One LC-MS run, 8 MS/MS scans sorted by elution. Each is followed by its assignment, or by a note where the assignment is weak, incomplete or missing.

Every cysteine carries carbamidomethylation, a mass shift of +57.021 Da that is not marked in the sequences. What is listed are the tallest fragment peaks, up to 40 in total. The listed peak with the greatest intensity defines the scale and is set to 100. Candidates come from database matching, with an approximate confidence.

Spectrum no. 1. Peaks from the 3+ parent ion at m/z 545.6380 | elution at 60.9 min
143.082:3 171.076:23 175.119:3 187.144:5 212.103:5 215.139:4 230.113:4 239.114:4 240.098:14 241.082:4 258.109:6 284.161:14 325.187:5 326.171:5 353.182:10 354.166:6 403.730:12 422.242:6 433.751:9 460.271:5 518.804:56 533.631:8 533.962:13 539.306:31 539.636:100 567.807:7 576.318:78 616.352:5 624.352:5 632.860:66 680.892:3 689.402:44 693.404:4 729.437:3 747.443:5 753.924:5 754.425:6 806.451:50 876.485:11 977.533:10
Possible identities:
1) QQ(+0.98)ILDGLHLTSRPR (0.85)
2) Q(+0.98)QILDGLHLTSRPR (0.10)
These differ only in where the modification sits.
Calculated mass: 1633.8900 Da
Bond coverage: 9 of 13
Measured neutral mass: 1633.892 Da
Order taken from the database: G6-L7, T10-P13
Assigned peaks for the leading candidate: 175.119 y(1); 187.144 internal-LT-CO; 215.139 internal-LT; 230.113 a(2); 240.098 b(2)-H2O; 241.082 b(2)-NH3; 258.109 b(2); 353.182 b(3)-H2O; 354.166 b(3)-NH3; 422.242 y(11) 3+; 433.751 y(7) 2+; 518.804 y(9) 2+; 539.636 prec-H2O 3+; 567.807 y(10)-NH3 2+; 576.318 y(10) 2+; 616.352 y(5); 624.352 y(11)-NH3 2+; 632.860 y(11) 2+; 680.892 y(12)-NH3 2+; 689.402 y(12) 2+; 729.437 y(6); 753.924 y(13) 2+; 754.425 y(13) 2+ iso1

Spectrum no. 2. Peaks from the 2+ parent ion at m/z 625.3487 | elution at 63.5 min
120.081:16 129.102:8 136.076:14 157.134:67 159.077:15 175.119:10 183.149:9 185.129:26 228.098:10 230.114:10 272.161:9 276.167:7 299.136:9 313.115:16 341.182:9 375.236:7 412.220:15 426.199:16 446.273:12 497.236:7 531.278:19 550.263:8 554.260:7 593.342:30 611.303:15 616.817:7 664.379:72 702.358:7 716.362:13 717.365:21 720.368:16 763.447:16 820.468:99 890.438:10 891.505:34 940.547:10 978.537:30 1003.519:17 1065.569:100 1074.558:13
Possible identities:
1) AISSAGVAFAVTR (0.99)
Calculated mass: 1248.6826 Da
Bond coverage: 11 of 12
Measured neutral mass: 1248.683 Da
Specificity: one end was not made by the enzyme
Order taken from the database: A1-I2
Assigned peaks: 120.081 imm. F; 157.134 a(2); 159.077 internal-SA; 175.119 y(1); 185.129 b(2); 272.161 b(3); 276.167 y(2); 341.182 b(4)-H2O; 375.236 y(3); 412.220 b(5)-H2O; 446.273 y(4); 593.342 y(5); 664.379 y(6); 763.447 y(7); 820.468 y(8); 891.505 y(9); 978.537 y(10); 1065.569 y(11)

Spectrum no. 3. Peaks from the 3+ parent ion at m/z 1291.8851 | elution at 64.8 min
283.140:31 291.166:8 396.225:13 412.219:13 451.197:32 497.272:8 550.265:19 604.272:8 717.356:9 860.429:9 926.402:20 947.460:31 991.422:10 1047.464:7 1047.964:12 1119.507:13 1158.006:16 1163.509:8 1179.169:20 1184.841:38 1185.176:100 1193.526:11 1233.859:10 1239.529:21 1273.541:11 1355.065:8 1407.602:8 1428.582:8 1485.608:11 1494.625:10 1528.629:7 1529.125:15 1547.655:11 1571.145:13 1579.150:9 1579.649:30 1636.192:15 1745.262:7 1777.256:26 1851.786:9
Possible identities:
1) SAYPGQITSNM(+31.99)FCAGYLEGGKDSCQGDSGGPVVCSGK (0.35)
2) other (0.65)
Measured neutral mass: 3872.633 Da
Assigned peaks: 283.140 internal-PGQ; 291.166 y(3); 396.225 internal-PGQI; 451.197 y(4); 497.272 internal-PGQIT; 550.265 y(5); 604.272 b(6); 717.356 b(7); 860.429 y(9); 926.402 y(19) 2+; 947.460 y(10); 1047.464 y(21) 2+; 1047.964 y(21) 2+ iso1; 1119.507 y(12); 1184.841 y(34) 3+; 1185.176 y(34) 3+ iso1; 1407.602 y(14); 1494.625 y(15); 1528.629 y(29) 2+; 1529.125 y(29) 2+ iso1; 1579.150 y(30) 2+; 1579.649 y(30) 2+ iso1; 1851.786 y(19)

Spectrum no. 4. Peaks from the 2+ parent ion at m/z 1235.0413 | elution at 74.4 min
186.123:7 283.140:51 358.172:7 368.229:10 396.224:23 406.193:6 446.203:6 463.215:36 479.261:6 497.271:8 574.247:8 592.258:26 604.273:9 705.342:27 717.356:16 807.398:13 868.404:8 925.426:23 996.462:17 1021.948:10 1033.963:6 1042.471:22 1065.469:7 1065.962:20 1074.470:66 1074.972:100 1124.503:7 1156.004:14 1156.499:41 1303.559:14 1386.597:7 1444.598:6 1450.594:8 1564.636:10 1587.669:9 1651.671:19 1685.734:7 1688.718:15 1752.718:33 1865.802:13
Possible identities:
1) SAYPGQITSNM(+15.99)FCAGYLEGGKDS (0.99)
Calculated mass: 2468.0624 Da
Bond coverage: 16 of 22
Measured neutral mass: 2468.068 Da
Specificity: one end was not made by the enzyme
Order taken from the database: S1-A2, P4-Q6, G20-S23
Assigned peaks: 186.123 internal-GK; 283.140 internal-PGQ; 358.172 internal-GGKD; 396.224 internal-PGQI; 406.193 y(4); 446.203 internal-YPGQ; 463.215 y(5); 497.271 internal-PGQIT; 574.247 y(6)-H2O; 592.258 y(6); 604.273 b(6); 705.342 y(7); 717.356 b(7); 868.404 y(8); 925.426 y(9); 996.462 y(10); 1042.471 y(20)-CH4SO 2+; 1065.469 y(20)-H2O 2+; 1065.962 y(20)-NH3 2+; 1074.470 y(20) 2+; 1074.972 y(20) 2+ iso1; 1156.004 y(21) 2+; 1156.499 y(11); 1303.559 y(12); 1386.597 y(13)-CH4SO; 1450.594 y(13); 1564.636 y(14); 1587.669 y(15)-CH4SO; 1651.671 y(15); 1688.718 y(16)-CH4SO; 1752.718 y(16); 1865.802 y(17)

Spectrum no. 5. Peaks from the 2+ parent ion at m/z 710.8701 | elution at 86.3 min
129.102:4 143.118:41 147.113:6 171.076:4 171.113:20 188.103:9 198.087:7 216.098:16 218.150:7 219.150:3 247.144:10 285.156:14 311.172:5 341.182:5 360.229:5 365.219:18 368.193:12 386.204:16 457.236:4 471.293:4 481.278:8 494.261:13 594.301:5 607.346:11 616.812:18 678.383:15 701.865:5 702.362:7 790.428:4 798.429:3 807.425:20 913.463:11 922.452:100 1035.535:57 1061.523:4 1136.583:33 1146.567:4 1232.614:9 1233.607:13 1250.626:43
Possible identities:
1) AVNTLN(+0.98)EALEFAK (0.99)
Calculated mass: 1419.7246 Da
Bond coverage: 11 of 12
Measured neutral mass: 1419.726 Da
Order taken from the database: A1-V2
Assigned peaks: 129.102 y(1)-H2O; 143.118 a(2); 147.113 y(1); 171.113 b(2); 188.103 internal-NT-CO; 198.087 internal-NT-H2O; 216.098 internal-NT; 218.150 y(2); 285.156 b(3); 365.219 y(3); 368.193 b(4)-H2O; 386.204 b(4); 481.278 b(5)-H2O; 494.261 y(4); 607.346 y(5); 616.812 y(11)-H2O 2+; 678.383 y(6); 701.865 prec-H2O 2+; 702.362 prec-NH3 2+; 807.425 y(7); 922.452 y(8); 1035.535 y(9); 1136.583 y(10); 1232.614 y(11)-H2O; 1233.607 y(11)-NH3; 1250.626 y(11)

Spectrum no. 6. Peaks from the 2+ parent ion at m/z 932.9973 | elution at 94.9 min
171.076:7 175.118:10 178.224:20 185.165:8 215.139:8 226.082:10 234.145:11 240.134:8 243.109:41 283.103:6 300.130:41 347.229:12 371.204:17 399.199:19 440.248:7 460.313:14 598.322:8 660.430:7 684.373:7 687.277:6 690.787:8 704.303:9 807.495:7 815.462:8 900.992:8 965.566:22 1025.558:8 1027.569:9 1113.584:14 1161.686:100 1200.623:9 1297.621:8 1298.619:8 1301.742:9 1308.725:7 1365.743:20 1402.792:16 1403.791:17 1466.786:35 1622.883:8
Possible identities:
1) NQGVTGM(+15.99)PVSAFTVILSK (0.99)
Calculated mass: 1863.9764 Da
Bond coverage: 12 of 17
Measured neutral mass: 1863.980 Da
Specificity: one end was not made by the enzyme
Order taken from the database: N1-Q2, P8-V9, S10-A11, T13-V14, S17-K18
Assigned peaks: 226.082 b(2)-NH3; 234.145 y(2); 243.109 b(2); 283.103 b(3)-NH3; 300.130 b(3); 347.229 y(3); 371.204 a(4); 399.199 b(4); 460.313 y(4); 660.430 y(6); 687.277 b(7)-NH3; 704.303 b(7); 807.495 y(7); 900.992 prec-CH4SO 2+; 965.566 y(9); 1161.686 y(11); 1301.742 y(13)-CH4SO; 1308.725 y(12); 1365.743 y(13); 1402.792 y(14)-CH4SO; 1403.791 y(14)-CH4SO iso1; 1466.786 y(14); 1622.883 y(16)

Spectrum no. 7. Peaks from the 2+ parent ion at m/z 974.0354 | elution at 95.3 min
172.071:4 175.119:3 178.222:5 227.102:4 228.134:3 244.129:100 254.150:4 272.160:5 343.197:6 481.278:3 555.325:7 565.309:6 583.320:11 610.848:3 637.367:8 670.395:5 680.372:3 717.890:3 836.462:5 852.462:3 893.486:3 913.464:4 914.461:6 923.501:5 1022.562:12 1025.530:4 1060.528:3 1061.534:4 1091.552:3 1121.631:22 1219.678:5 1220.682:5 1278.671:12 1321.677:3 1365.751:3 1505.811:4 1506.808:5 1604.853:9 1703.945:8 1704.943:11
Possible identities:
1) AGAGLGGVPGVGGLGVSAGAVVPQ (0.90)
Calculated mass: 1946.0585 Da
Bond coverage: 8 of 23
Measured neutral mass: 1946.056 Da
Specificity: one end was not made by the enzyme
Order taken from the database: A1-V8, G10-V11, G13-V16, S17-A20, P23-Q24
Assigned peaks: 227.102 y(2)-NH3; 228.134 internal-GLG; 244.129 y(2); 254.150 internal-GVP; 343.197 y(3); 481.278 internal-PGVGGL; 555.325 a(8); 565.309 b(8)-H2O; 583.320 b(8); 680.372 b(9); 836.462 b(11); 893.486 b(12); 1219.678 b(16); 1220.682 b(16) iso1; 1505.811 b(20); 1506.808 b(20) iso1; 1703.945 b(22); 1704.943 b(22) iso1

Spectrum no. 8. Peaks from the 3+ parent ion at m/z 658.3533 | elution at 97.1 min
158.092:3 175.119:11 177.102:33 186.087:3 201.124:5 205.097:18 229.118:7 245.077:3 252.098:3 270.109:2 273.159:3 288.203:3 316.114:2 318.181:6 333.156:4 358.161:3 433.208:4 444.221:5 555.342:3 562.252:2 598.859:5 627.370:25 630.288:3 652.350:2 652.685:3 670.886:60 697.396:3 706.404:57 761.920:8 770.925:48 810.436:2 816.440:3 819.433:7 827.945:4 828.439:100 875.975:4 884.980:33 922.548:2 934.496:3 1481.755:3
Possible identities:
1) GFLDQ(+0.98)ASGSAVLLLRPGDR (0.99)
Calculated mass: 1972.0378 Da
Bond coverage: 10 of 18
Measured neutral mass: 1972.038 Da
Order taken from the database: G1-F2, A10-R15, P16-D18
Assigned peaks: 158.092 y(1)-NH3; 175.119 y(1); 177.102 a(2); 201.124 internal-LD-CO; 205.097 b(2); 229.118 internal-LD; 245.077 internal-DQ(+0.98); 270.109 internal-PGD; 316.114 internal-DQ(+0.98)A; 318.181 b(3); 358.161 internal-LDQ(+0.98); 433.208 b(4); 444.221 y(4); 555.342 y(10) 2+; 562.252 b(5); 598.859 y(11) 2+; 627.370 y(12) 2+; 652.350 prec-H2O 3+; 652.685 prec-H2O 3+ iso1; 670.886 y(13) 2+; 697.396 y(14)-H2O 2+; 706.404 y(14) 2+; 761.920 y(15)-H2O 2+; 770.925 y(15) 2+; 819.433 y(16)-H2O 2+; 828.439 y(16) 2+; 875.975 y(17)-H2O 2+; 884.980 y(17) 2+; 922.548 y(8)-NH3

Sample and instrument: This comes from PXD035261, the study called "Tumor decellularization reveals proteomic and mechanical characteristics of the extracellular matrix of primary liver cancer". The sample was prepared from Homo sapiens. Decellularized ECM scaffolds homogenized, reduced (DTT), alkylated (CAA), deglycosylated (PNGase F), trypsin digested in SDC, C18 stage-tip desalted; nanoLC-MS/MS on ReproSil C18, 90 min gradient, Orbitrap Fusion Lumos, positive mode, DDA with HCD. The digest was prepared with trypsin. Precursors were fragmented using HCD; instrument: Orbitrap Fusion Lumos.